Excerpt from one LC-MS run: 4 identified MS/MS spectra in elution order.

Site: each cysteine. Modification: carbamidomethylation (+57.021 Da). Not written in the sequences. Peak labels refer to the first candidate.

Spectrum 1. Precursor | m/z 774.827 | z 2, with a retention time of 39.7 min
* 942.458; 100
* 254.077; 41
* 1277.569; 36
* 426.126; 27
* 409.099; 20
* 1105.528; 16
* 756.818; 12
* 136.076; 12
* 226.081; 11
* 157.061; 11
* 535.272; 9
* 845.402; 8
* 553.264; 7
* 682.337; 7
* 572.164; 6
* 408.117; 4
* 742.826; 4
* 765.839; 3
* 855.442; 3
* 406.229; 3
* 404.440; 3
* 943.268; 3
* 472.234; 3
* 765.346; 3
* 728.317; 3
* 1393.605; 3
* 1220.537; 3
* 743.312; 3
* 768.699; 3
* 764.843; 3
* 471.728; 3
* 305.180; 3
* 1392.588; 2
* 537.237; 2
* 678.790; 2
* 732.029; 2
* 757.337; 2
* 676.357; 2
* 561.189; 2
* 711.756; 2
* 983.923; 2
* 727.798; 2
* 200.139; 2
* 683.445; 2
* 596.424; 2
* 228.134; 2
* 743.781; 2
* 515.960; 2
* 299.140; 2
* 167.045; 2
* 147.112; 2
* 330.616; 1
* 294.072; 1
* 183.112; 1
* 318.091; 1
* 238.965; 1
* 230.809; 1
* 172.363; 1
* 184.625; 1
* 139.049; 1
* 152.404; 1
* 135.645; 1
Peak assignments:
m/z 147.112: y1 +K
m/z 305.180: y3 +SA
m/z 406.229: y4 +T
m/z 535.272: y5 +E
m/z 682.337: y6 +F
m/z 845.402: y7 +Y
m/z 942.458: y8 +P
m/z 471.728: y8^2
m/z 1105.528: y9 +Y
m/z 553.264: y9^2
m/z 1220.537: y10 +D
m/z 1277.569: y11 +G
m/z 200.139: y2-18
m/z 254.077: b2-18
m/z 426.126: b4-18
m/z 537.237: internal-PYFE
m/z 136.076: immonium Y
m/z 472.234: y8^2 M+1
Likeliest peptide: (ac)-DNGDYPYFETSAK
Estimated confidence: almost certain

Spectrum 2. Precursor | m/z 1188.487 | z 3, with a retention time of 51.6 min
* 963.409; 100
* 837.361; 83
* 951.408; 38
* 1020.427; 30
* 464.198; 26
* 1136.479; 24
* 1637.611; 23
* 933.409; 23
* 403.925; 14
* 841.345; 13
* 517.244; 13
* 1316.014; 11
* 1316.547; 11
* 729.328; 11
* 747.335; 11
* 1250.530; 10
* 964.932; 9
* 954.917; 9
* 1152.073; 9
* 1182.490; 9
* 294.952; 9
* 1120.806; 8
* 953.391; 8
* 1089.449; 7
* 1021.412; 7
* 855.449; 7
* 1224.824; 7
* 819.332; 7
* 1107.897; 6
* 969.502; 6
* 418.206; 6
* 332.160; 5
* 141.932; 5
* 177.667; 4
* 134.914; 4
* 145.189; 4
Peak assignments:
m/z 464.198: y4
m/z 837.361: y7 +PFE
m/z 951.408: y8 +N
m/z 1136.479: y11 +GGA
m/z 1250.530: y12 +N
m/z 841.345: y17^2
m/z 963.409: y19^2 +PF
m/z 517.244: b5
m/z 747.335: b7 +TE
m/z 933.409: b8 +W
m/z 1020.427: b9 +S
m/z 1637.611: b15
m/z 729.328: b7-18
m/z 1182.490: prec-17^3
m/z 332.160: internal-PYA
Likeliest peptide: GQPYATEWSDDESGNPFGGSETNGGANPFEDDSK with an M+1 precursor
Estimated confidence: highly likely

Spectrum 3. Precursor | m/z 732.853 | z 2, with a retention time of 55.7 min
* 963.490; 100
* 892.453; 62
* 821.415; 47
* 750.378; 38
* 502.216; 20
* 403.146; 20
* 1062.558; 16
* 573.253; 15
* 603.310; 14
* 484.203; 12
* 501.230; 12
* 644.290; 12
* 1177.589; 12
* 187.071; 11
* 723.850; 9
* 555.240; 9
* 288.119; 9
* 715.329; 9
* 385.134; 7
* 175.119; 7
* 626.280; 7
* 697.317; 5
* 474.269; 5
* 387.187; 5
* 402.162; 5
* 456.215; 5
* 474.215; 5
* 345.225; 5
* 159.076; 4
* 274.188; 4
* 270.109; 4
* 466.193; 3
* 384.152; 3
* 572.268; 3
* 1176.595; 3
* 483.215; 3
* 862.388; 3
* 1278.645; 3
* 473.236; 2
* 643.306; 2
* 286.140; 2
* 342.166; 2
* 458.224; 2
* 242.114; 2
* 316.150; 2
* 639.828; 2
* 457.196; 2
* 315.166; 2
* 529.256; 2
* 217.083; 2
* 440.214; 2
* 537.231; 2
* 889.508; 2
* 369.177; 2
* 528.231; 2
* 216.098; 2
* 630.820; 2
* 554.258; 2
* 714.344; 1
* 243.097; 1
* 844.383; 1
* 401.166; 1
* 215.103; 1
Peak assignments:
m/z 175.119: y1 +R
m/z 274.188: y2 +V
m/z 345.225: y3 +A
m/z 474.269: y4 +E
m/z 603.310: y5 +E
m/z 750.378: y6 +F
m/z 821.415: y7 +A
m/z 892.453: y8 +A
m/z 963.490: y9 +A
m/z 1062.558: y10 +V
m/z 1177.589: y11 +N(deam)
m/z 1278.645: y12 +T
m/z 187.071: b2 +DA
m/z 288.119: b3 +T
m/z 403.146: b4 +N(deam)
m/z 502.216: b5 +V
m/z 573.253: b6 +A
m/z 644.290: b7 +A
m/z 715.329: b8 +A
m/z 862.388: b9 +F
m/z 630.820: y12-18^2
m/z 270.109: b3-18
m/z 385.134: b4-18
m/z 484.203: b5-18
m/z 555.240: b6-18
m/z 626.280: b7-18
m/z 697.317: b8-18
m/z 844.383: b9-18
m/z 159.076: a2
m/z 723.850: prec-18^2
m/z 215.103: internal-N(deam)V
m/z 217.083: internal-TN(deam)
m/z 286.140: internal-N(deam)VA
m/z 316.150: internal-TN(deam)V
m/z 387.187: internal-ATN(deam)V
Likeliest peptide: DATN(deam)VAAAFEEAVR
Estimated confidence: almost certain

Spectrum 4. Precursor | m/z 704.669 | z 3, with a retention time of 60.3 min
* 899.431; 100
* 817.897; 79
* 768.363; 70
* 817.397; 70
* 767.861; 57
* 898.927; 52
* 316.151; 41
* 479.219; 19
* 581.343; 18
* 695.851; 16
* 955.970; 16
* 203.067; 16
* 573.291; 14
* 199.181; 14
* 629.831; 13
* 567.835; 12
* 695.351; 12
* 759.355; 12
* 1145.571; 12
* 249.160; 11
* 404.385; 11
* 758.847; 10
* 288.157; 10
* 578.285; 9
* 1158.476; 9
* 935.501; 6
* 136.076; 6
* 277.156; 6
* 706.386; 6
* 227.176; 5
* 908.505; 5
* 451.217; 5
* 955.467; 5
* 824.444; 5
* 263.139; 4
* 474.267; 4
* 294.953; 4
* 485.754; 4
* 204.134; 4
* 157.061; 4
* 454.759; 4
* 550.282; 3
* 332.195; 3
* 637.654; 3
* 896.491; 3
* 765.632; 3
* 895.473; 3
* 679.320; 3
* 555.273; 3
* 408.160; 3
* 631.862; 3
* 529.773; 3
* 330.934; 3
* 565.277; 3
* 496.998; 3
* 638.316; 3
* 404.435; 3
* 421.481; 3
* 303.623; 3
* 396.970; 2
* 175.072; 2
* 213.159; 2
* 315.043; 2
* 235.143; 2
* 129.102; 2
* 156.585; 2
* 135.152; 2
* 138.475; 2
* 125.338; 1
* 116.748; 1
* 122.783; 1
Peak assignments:
m/z 204.134: y2 +GK
m/z 332.195: y3 +Q
m/z 474.267: y5 +AA
m/z 767.861: y14^2
m/z 817.397: y15^2 +V
m/z 898.927: y16^2 +Y
m/z 955.467: y17^2 +I
m/z 203.067: b2 +SD
m/z 316.151: b3 +I
m/z 479.219: b4 +Y
m/z 578.285: b5 +V
m/z 129.102: y1-18
m/z 758.847: y14-18^2
m/z 759.355: y14-17^2
m/z 175.072: a2
m/z 288.157: a3
m/z 451.217: a4
m/z 136.076: immonium Y
m/z 768.363: y14^2 M+1
m/z 817.897: y15^2 M+1
m/z 899.431: y16^2 M+1
Likeliest peptide: SDIYVCMISFAHN(deam)VAAQGK
Estimated confidence: highly likely

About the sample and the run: The analysed material came from Homo sapiens. Proteolysis was carried out with trypsin. Precursor fragmentation: HCD.